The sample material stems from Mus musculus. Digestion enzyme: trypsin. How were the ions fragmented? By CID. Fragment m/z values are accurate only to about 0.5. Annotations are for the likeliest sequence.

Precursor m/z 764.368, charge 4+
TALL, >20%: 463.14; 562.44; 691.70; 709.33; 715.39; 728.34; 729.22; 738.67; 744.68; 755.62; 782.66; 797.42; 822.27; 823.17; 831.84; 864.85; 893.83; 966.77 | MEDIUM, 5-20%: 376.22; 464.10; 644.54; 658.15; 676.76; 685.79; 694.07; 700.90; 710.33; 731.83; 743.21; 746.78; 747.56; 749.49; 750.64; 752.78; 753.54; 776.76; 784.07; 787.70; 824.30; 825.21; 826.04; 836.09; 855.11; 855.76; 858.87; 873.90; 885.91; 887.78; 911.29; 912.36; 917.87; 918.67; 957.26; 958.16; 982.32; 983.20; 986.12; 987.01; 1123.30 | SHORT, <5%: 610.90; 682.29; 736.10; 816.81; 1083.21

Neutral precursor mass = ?
The m/z less the proton mass (1.00728), all multiplied by 4, is 3053.443 Da.

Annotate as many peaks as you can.
376.22 = y1; 463.14 = y2; 709.33 = y4; 911.29 = y6; 982.32 = y7; 731.83 = y11(2+); 966.77 = y15(2+); 787.70 = y18(3+); 694.07 = b3; 823.17 = b4; 1123.30 = b6; 797.42 = b10(2+); 658.15 = b13(3+); 691.70 = b14(3+); 715.39 = b15(3+); 782.66 = b17(3+); 831.84 = b18(3+); 864.85 = b19(3+); 893.83 = b20(3+); 562.44 = y3 or b6(2+); 744.68 = y17(3+) or b16(3+); 917.87 = b12(2+) or y14(2+); 986.12 = b5 or b13(2+); 464.10 = y2 13C; 710.33 = y4 13C; 912.36 = y6 13C; 983.20 = y7 13C

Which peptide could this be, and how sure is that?
(tmt)-WYDEYHPEEDLQHTASDFVSK(tmt) (99%)

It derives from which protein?
Peroxisomal targeting signal 1 receptor (Pex5, O09012), residues 185 to 205.